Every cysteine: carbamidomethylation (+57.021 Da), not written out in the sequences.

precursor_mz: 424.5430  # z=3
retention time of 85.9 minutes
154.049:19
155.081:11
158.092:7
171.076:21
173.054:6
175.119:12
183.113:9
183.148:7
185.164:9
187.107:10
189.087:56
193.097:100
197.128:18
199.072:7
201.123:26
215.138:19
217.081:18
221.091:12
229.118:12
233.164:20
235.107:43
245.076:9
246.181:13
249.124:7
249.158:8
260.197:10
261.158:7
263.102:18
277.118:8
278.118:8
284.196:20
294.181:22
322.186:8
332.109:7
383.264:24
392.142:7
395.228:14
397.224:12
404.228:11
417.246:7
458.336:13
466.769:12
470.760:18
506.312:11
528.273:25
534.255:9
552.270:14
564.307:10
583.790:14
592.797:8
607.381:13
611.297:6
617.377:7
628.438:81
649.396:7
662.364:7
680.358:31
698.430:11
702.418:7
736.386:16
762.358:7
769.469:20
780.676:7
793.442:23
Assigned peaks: 294.181 is y2, 552.270 is y4, 680.358 is y5, 793.442 is y6, 397.224 is y6 2+, 470.760 is y7 2+, 528.273 is y8 2+, 592.797 is y9 2+, 217.081 is b2, 332.109 is b3, 534.255 is y4-H2O, 583.790 is y9-H2O 2+, 199.072 is b2-H2O, 189.087 is a2, 392.142 is internal EDF
Interpretation: SEDFLKEEFK, 99%
Modified residues: none; Chemical formula: C58H86N12O20; Theoretical neutral mass: 1270.6081 Da; Explained intensity: 26%; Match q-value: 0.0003

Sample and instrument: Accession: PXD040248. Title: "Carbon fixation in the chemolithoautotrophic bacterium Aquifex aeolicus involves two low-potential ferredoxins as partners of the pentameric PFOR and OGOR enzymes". Biological source: Aquifex aeolicus. Sample details: strain: VF5; material: cells; medium: SME mineral medium with thiosulfate under H2/CO2; time: late exponential phase; extract: total protein extract (5% SDS), S-Trap digestion. The digest was prepared with trypsin. Setup: Q Exactive, HCD.